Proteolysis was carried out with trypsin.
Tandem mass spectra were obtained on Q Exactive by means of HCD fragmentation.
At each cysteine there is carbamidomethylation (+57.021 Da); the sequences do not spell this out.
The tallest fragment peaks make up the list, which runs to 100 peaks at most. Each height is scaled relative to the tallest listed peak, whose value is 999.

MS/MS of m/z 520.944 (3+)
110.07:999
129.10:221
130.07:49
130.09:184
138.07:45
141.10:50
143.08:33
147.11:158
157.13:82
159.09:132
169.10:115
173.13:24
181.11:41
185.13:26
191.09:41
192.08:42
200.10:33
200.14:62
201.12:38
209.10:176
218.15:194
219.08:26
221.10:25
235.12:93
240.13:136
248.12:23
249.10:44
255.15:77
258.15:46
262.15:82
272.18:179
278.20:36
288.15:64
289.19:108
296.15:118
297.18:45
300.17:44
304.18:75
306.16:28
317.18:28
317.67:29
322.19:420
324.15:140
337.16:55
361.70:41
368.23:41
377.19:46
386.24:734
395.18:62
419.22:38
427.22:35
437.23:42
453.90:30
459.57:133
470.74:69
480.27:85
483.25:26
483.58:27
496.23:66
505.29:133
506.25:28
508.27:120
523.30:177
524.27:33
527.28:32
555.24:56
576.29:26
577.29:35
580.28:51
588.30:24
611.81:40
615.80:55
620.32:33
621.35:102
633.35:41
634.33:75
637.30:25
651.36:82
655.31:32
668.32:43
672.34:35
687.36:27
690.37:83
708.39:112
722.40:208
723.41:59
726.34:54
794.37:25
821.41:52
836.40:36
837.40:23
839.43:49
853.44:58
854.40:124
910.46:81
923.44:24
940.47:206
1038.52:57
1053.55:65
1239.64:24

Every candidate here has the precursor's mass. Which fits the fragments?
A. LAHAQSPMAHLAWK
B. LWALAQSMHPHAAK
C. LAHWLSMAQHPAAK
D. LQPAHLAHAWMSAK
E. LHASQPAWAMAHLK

LAHWLSMAQHPAAK (C). Compare the matched b and y ions: 6 for A, 8 for B, 26 for C, 5 for D and 7 for E.

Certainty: 0.99
Annotated peaks: 110.07 = imm H, 129.10 = y1-H2O, 130.09 = y1-NH3, 141.10 = PA-CO internal, 143.08 = AA internal, 147.11 = y1, 157.13 = a2, 159.09 = imm W, 169.10 = PA internal, 181.11 = AH-CO internal, 185.13 = b2, 191.09 = SM-CO internal, 200.10 = AQ internal, 200.14 = y2-H2O, 201.12 = y2-NH3, 209.10 = AH internal, 218.15 = y2, 219.08 = SM internal, 235.12 = HP internal, 240.13 = PAA internal, 262.15 = y5(2+), 272.18 = WL-CO internal, 289.19 = y3, 296.15 = HW-CO internal, 300.17 = WL internal, 304.18 = b3-H2O, 306.16 = HPA internal, 317.67 = y6-NH3(2+), 322.19 = b3, 324.15 = HW internal, 337.16 = AQH internal, 361.70 = y7(2+), 368.23 = y4-H2O, 377.19 = HPAA internal, 386.24 = y4, 395.18 = AHW internal, 427.22 = y8(2+), 437.23 = HWL internal, 459.57 = y12(3+), 470.74 = y9(2+), 480.27 = a4, 483.25 = y13(3+), 483.58 = y13(3+)+i, 508.27 = b4, 523.30 = y5, 524.27 = HWLS internal, 527.28 = y10(2+), 611.81 = y11-NH3(2+), 620.32 = y11(2+), 621.35 = b5, 634.33 = y6-NH3, 651.36 = y6, 672.34 = b12(2+), 690.37 = b6-H2O, 708.39 = b6, 722.40 = y7, 821.41 = b7-H2O, 836.40 = y8-NH3, 839.43 = b7, 853.44 = y8, 910.46 = b8, 923.44 = y9-NH3, 940.47 = y9, 1038.52 = b9, 1053.55 = y10, 1239.64 = y11